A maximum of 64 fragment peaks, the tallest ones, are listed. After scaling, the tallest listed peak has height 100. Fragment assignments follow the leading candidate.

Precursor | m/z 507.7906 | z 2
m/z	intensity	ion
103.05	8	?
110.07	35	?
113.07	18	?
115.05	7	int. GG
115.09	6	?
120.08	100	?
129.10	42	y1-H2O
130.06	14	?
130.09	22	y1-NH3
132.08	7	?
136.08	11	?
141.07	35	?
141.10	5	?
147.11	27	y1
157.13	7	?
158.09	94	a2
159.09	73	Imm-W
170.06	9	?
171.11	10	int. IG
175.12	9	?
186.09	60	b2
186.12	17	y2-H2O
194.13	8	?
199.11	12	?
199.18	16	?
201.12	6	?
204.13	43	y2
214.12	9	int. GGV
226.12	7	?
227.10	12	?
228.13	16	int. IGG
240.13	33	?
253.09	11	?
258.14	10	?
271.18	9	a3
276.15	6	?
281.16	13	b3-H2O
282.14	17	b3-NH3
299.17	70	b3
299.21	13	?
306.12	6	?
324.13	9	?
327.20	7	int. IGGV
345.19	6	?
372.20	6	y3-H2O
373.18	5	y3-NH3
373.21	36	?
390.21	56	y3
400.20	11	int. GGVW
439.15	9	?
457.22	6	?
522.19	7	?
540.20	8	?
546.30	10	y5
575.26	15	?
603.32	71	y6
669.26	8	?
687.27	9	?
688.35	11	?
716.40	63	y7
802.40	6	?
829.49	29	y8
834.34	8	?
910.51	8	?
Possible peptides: {"NALIGGVWGK": "secure"}
Formula: C47H75N13O12; Error: +0.8 ppm; Explained intensity: 59%; From protein: Galectin (Bma-lec-3, A0A4E9FEV9); Protein's organism: Brugia malayi; Observed mass: 1013.567 Da

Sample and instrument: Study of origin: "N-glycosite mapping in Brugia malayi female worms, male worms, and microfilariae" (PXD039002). Material from Brugia malayi was analysed. Conditions of this sample: material: microfilariae; time: microfilariae; treatment: PNGase F deglycosylation in 18O water; extract: total tryptic peptides (no enrichment). The proteins were cleaved with trypsin. Run on Q Exactive, fragmented with HCD.